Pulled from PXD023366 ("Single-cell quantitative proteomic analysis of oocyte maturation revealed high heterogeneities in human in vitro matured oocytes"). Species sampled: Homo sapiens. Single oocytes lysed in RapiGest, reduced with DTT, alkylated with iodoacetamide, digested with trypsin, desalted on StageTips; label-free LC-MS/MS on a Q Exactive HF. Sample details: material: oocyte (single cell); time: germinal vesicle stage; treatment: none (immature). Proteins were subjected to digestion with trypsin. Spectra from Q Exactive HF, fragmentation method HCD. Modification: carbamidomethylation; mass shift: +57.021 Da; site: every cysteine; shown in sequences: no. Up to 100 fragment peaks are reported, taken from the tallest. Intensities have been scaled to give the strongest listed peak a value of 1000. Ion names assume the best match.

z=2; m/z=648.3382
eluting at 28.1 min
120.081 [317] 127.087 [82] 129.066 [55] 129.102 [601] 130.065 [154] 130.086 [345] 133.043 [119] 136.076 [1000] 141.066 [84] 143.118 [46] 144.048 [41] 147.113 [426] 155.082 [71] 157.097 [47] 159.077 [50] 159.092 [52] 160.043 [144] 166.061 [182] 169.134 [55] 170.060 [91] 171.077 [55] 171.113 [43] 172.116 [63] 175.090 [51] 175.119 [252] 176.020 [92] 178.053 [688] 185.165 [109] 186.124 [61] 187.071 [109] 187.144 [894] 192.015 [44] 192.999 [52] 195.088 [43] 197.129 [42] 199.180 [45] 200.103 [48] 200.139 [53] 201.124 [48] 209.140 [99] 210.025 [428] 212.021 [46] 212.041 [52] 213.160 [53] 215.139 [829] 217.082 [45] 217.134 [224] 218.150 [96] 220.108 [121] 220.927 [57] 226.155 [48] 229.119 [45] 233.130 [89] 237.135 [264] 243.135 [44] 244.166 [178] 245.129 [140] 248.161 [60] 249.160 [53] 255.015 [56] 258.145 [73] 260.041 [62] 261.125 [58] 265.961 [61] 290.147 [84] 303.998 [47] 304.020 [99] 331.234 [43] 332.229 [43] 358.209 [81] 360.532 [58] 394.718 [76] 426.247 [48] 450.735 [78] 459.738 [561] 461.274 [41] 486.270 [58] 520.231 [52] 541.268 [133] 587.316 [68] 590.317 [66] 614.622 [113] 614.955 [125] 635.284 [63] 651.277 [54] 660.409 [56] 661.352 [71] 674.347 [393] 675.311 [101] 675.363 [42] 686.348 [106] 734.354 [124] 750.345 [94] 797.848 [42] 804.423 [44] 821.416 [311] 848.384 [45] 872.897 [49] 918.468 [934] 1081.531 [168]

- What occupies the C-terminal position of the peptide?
  The residue is lysine (K).

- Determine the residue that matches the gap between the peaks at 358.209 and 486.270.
  With a residue mass of 128.059, glutamine (Q) matches the gap of 128.061.

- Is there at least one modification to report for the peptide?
  Modifications to report: none.

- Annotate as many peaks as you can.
  147.113,y1 +K
244.166,y2 +P
358.209,y3 +N
486.270,y4 +Q
587.316,y5 +T
674.347,y6 +S
821.416,y7 +F
918.468,y8 +P
459.738,y8^2+
1081.531,y9 +Y
541.268,y9^2+
215.139,b2 +TL
129.102,y1-H2O
130.086,y1-NH3
226.155,y2-H2O
450.735,y8-H2O^2+
197.129,b2-H2O
187.144,a2
217.134,internal PF-CO
233.130,internal YP-CO
245.129,internal PF
261.125,internal YP
675.311,internal PFSTQN
120.081,imm. F
136.076,imm. Y

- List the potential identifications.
  TLYPFSTQNPK (0.99)

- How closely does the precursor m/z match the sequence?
  From the calculated m/z, 648.3352, an error of +4.7 ppm follows.

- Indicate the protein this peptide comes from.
  Presequence protease, mitochondrial (PITRM1, Q5JRX3), residues 144 to 154.

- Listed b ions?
  b2.

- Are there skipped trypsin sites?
  Zero.